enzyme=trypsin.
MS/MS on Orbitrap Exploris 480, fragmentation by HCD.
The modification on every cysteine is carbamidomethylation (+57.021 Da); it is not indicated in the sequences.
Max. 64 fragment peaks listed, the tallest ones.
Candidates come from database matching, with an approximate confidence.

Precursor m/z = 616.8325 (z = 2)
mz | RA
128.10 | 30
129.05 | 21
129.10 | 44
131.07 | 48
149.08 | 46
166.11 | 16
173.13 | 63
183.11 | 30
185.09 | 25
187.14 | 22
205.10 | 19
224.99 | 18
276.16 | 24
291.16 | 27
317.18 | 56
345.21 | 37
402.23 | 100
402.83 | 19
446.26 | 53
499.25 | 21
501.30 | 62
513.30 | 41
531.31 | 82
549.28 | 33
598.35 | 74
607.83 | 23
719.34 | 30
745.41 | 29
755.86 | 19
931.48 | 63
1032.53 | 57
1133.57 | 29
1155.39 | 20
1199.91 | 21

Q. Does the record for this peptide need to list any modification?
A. The answer is no.

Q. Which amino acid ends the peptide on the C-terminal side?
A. Lysine, i.e. K.

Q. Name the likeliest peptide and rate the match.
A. VTTGEMIVGPTK (0.99)

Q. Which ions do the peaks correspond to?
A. y(4) 402.23, y(9) 931.48, a(2) 173.13, y(5) 501.30, y(10) 1032.53, y(1)-18 129.10, y(3) 345.21, b(2)-18 183.11, y(7) 745.41, y(11) 1133.57, prec-18^2+ 607.83

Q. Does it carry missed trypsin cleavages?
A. None were missed.